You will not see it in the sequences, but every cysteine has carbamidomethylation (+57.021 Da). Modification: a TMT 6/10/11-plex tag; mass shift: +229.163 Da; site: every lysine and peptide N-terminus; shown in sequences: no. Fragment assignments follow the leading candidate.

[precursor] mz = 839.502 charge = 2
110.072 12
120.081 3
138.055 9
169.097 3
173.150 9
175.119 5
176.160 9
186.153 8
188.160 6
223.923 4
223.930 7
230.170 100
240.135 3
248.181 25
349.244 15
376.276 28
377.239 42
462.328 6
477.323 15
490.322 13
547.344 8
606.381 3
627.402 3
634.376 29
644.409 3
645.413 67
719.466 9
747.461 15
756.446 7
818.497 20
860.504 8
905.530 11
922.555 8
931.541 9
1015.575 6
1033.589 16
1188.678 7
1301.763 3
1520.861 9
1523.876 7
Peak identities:
376.276 y(1)
477.323 y(2)
645.413 y(4)
860.504 y(6)
931.541 y(7)
1188.678 y(10)
1301.763 y(11)
377.239 b(1)
490.322 b(2)
547.344 b(3)
634.376 b(4)
747.461 b(5)
818.497 b(6)
905.530 b(7)
1033.589 b(8)
627.402 y(4)-18
756.446 y(5)-17
1015.575 b(8)-18
349.244 a(1)
462.328 a(2)
606.381 a(4)
719.466 a(5)
169.097 internal PA
120.081 imm(F)
230.170 tag ion
Rank 1: FLGSLASQPATK - almost certain
Modifications: only the fixed ones
Theoretical neutral mass: 1676.9867 Da
Explained intensity: 78%
Cleavages seen: 10 of 11
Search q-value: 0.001
Taxon: Mus musculus
Observed mass: 1676.989 Da
Termini: one end was not made by the enzyme

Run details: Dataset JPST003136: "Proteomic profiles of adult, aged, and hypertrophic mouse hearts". The specimen is from Mus musculus. Experimental condition: strain: C57BL/6J; material: heart left ventricle. Digestion was done with trypsin. These are HCD spectra acquired on Q Exactive.